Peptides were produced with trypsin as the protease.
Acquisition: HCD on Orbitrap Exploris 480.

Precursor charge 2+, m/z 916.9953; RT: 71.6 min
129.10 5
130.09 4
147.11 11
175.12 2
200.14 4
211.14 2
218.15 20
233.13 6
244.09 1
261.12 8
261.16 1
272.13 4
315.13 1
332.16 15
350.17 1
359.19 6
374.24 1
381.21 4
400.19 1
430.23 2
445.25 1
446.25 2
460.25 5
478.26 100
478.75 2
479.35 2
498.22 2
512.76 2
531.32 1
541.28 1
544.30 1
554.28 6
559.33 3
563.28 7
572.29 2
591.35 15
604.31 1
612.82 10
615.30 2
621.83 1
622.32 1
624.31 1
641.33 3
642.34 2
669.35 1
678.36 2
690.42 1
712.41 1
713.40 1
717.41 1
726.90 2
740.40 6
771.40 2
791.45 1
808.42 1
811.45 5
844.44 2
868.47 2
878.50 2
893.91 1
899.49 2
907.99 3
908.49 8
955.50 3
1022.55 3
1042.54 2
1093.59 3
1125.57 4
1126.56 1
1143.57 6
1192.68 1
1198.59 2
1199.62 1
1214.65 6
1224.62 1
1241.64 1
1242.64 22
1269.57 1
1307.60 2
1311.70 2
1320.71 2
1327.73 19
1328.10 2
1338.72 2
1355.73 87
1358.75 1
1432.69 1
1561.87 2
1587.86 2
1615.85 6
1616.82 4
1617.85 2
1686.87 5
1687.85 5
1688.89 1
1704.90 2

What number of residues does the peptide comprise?
17 residues long.

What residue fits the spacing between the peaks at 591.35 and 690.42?
Taking the difference yields 99.07, in agreement with valine (V), residue mass 99.07.

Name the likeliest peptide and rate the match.
- RDQIQVAGSSTVLPYAK [0.99]

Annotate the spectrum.
478.26 is y4+ | 1355.73 is b13+ | 1242.64 is b12+ | 218.15 is y2+ | 1327.73 is a13+ | 591.35 is y5+ | 332.16 is int. PYA | 147.11 is y1+ | 612.82 is b12-H2O++ | 908.49 is precursor-NH3++ | 261.12 is int. PY | 563.28 is b11-H2O++ | 740.40 is b6+ | 1143.57 is b11+ | 1214.65 is a12+ | 233.13 is int. PY-CO | 1615.85 is b15+ | 811.45 is b7+ | 129.10 is y1-H2O+ | 1686.87 is b16+ | 272.13 is b2+ | 130.09 is y1-NH3+ | 1125.57 is b11-H2O+ | 200.14 is y2-H2O+ | 381.21 is y3+ | 641.33 is b5+ | 1093.59 is y11+ | 1022.55 is y10+ | 907.99 is precursor-H2O++ | 955.50 is b9+ | 726.90 is b14++ | 1042.54 is b10+ | 678.36 is b13++ | 868.47 is b8+ | 1320.71 is y13+ | 1561.87 is y15+ | 1338.72 is b13-NH3+ | 572.29 is b11++ | 211.14 is int. LP | 878.50 is y8+ | 512.76 is b10-H2O++ | 808.42 is b15++ | 690.42 is y6+ | 1126.56 is b11-NH3+ | 621.83 is b12++ | 624.31 is b5-NH3+ | 400.19 is b3+ | 669.35 is b13-H2O++ | 1224.62 is b12-H2O+ | 244.09 is int. DQ | 717.41 is y14++ | 712.41 is a6+ | 445.25 is int. LPYA

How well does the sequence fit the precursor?
The error is -1.7 ppm relative to the theoretical m/z of 916.9969.

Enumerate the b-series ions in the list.
b2, b3, b5, b6, b7, b8, b9, b10, b11, b12, b13, b14, b15 and b16.

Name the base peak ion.
It is y4+ at m/z 478.26: the last 4 residues (PYAK), charge 1+.

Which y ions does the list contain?
y1, y2, y3, y4, y5, y6, y8, y10, y11, y13, y14 and y15.